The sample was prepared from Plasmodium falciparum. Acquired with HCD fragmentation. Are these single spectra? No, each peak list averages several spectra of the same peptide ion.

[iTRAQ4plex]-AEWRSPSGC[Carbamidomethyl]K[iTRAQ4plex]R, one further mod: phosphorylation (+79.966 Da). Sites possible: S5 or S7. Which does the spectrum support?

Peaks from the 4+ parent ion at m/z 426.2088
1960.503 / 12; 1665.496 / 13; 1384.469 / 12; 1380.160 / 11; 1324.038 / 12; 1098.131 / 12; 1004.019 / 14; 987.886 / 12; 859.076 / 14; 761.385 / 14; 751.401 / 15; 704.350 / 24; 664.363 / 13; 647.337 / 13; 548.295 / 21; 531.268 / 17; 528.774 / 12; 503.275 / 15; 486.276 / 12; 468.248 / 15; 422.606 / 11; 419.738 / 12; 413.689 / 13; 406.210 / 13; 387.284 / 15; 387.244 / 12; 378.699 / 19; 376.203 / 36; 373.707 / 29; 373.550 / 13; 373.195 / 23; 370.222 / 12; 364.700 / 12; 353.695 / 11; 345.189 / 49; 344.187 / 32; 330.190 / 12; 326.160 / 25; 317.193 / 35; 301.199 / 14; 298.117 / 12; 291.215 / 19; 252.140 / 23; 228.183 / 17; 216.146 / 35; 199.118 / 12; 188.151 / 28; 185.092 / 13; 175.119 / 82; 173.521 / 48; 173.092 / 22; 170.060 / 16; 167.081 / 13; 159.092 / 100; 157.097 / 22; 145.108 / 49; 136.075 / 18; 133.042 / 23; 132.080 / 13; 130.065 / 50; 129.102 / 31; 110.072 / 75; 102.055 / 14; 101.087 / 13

The site is S5, that is, [iTRAQ4plex]-AEWRS[Phospho]PSGC[Carbamidomethyl]K[iTRAQ4plex]R. y5²⁺ at 376.203 and y5 at 751.401 can be matched with the modification on S5, but not with it on S7.

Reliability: very high
Assignments:
ion	m/z
imm(E)	102.055
imm(C(cam))	133.042
intact tag	145.108
imm(W)	159.092
y1	175.119
a1	188.151
b1	216.146
a2	317.193
b4²⁺	344.187
b2	345.189
y5²⁺	376.203
b5-H3PO4²⁺	378.699
a3	503.275
b3	531.268
y4-NH3	647.337
y4	664.363
y5	751.401